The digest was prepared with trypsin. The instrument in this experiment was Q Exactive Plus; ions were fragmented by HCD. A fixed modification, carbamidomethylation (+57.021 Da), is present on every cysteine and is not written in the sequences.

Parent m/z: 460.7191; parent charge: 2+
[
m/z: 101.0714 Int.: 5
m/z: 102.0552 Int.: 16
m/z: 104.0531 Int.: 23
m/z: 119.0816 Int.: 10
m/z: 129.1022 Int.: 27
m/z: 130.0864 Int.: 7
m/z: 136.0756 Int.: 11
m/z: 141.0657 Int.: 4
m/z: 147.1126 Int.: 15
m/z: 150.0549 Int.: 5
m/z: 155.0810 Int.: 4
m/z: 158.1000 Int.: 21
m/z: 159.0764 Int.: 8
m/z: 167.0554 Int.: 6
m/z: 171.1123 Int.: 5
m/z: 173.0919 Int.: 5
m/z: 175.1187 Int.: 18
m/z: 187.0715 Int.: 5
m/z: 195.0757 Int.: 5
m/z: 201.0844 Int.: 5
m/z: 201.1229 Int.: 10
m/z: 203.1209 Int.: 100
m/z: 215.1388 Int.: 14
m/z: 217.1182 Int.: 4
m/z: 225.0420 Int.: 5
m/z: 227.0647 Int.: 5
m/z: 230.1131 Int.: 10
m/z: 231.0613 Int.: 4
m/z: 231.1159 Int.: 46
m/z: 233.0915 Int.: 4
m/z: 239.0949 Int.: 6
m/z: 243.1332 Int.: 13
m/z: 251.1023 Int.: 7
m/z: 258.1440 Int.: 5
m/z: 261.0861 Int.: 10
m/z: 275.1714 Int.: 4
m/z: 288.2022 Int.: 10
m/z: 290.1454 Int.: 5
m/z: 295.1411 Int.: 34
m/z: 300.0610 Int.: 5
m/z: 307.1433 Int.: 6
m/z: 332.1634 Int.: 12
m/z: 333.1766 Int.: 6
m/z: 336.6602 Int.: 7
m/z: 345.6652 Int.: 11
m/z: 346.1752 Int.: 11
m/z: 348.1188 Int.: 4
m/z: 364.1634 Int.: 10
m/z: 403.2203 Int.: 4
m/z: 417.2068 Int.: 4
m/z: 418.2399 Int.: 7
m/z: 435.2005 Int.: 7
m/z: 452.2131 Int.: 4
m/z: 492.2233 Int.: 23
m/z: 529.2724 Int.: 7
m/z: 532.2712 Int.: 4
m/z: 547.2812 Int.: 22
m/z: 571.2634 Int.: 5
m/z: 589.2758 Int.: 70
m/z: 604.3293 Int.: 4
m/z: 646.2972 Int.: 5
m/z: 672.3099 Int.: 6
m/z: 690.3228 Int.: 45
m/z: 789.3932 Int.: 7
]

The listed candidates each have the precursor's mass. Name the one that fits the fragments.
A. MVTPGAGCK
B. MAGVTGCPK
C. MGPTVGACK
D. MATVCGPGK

MVTPGAGCK, candidate A. Looking at matched b and y ions, we get 12 for A, 3 for B, 4 for C and 2 for D.

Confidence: near certain, 99%
Peak labels: 104.0531 (immonium M), 129.1022 (y1-H2O), 130.0864 (y1-NH3), 147.1126 (y1), 155.0810 (internal PG), 201.1229 (internal VT), 203.1209 (a2), 231.1159 (b2), 295.1411 (y6^2), 307.1433 (y2), 332.1634 (b3), 336.6602 (y7-H2O^2), 345.6652 (y7^2), 364.1634 (y3), 435.2005 (y4), 492.2233 (y5), 589.2758 (y6), 672.3099 (y7-H2O), 690.3228 (y7), 789.3932 (y8)